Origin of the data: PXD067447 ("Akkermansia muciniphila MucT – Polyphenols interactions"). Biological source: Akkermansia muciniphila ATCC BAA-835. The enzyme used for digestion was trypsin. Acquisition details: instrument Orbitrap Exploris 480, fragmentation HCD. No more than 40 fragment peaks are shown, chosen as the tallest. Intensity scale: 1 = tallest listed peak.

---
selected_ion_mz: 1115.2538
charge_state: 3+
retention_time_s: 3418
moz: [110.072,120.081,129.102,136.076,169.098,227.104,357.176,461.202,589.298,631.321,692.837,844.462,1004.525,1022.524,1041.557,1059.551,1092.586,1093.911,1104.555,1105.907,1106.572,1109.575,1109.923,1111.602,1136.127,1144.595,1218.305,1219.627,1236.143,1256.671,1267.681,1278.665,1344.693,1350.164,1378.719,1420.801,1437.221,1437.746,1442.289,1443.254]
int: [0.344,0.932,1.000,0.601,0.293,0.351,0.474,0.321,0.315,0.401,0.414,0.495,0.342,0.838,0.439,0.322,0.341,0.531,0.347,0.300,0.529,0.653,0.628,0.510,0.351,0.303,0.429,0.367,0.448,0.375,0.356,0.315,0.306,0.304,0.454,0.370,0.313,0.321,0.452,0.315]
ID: DRIM(ox)VPAEILDDFIAALQDIRETLKQQGE (prob. 0.60)
Measured neutral mass: 3342.740 Da
Explained peaks:
120.081 imm F
357.176 int(LQD)
461.202 y4
589.298 y5
631.321 b5
692.837 b12++
1041.557 b9
1109.575 prec-NH3+++
1442.289 b25++